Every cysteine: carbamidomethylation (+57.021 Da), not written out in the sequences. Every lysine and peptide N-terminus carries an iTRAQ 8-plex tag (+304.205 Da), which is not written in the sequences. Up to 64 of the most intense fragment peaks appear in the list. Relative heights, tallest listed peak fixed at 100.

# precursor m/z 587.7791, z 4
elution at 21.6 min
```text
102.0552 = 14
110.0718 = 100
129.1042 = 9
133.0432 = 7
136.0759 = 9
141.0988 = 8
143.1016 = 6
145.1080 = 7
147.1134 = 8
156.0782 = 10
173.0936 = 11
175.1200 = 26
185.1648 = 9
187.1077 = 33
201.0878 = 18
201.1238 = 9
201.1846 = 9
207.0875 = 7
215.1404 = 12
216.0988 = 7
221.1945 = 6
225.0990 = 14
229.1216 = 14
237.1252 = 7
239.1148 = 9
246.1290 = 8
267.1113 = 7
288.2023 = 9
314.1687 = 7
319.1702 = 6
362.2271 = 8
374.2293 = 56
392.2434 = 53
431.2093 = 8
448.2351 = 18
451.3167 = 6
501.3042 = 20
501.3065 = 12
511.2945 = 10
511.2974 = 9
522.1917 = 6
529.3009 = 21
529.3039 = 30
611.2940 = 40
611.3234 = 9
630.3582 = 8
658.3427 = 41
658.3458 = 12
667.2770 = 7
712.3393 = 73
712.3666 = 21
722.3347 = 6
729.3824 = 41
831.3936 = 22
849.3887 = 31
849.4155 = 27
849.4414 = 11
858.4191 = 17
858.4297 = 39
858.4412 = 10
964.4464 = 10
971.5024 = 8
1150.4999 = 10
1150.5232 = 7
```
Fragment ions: E immonium at 102.0552, H immonium at 110.0718, C(cam) immonium at 133.0432, Y immonium at 136.0759, int EA-CO at 173.0936, y1+ at 175.1200, int EA at 201.0878, int HT at 239.1148, y2+ at 288.2023, int AEI at 314.1687, b1+ at 392.2434, y3-NH3+ at 431.2093, y3+ at 448.2351, a2+ at 501.3065, b2-H2O+ at 511.2945, b2+ at 529.3039, y4+ at 611.2940, a3+ at 630.3582, b3+ at 658.3458, y5+ at 712.3393, b4+ at 729.3824, y6-H2O+ at 831.3936, y6+ at 849.4155, b5+ at 858.4297, b6+ at 971.5024
ID: SHEAEIVEGENHTYCIR - 0.99
Modifications: only the fixed ones
Calculated mass: 2347.1170 Da
Error: -12.6 ppm
Bonds covered: 12 of 16
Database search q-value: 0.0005
Protein match: Calponin-homology (CH) domain-containing protein (FLNA, A0ABI7VSR4)
Location: 2185-2201
Species: Felis catus

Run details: Species: Felis catus. The digestion used trypsin. Acquired on TripleTOF 5600.